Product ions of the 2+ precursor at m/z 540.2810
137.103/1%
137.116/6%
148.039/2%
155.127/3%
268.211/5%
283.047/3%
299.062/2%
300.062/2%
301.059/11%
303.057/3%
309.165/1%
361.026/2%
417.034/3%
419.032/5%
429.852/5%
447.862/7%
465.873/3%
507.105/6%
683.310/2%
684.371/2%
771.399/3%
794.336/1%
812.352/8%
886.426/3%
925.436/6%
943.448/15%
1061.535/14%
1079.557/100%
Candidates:
1. K(+8)GDSSAEELK(+8) [near certain, 99%]
Modifications: a heavy SILAC label on K1 and a heavy SILAC label on K10
Precursor mass error: -0.2 ppm
Share of listed intensity explained: 69%
Cleavages seen: 7 of 9
Protein match: Large ribosomal subunit protein eL13 (RPL13, P26373)
Position in protein: 136-145
Organism: Homo sapiens
Neutral mass: 1078.547 Da
Order taken from the database: S5-E7
Interpreted peaks: 137.116: y1-H2O; 155.127: y1; 268.211: y2; 309.165: b3; 683.310: b7; 684.371: y6; 771.399: y7; 794.336: b8-H2O; 812.352: b8; 886.426: y8; 925.436: b9; 943.448: y9; 1079.557: precursor

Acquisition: The sample derives from Homo sapiens. Sample details: strain: Jurkat T cells with heavy-labelled Raji B cells; material: PD-1-OST affinity-purified complexes from cell lysate; extract: Strep-Tactin affinity purification. The protease here was trypsin. Data were collected on Orbitrap Fusion Lumos. The software merged each recognised isotope cluster into one peak at charge 1.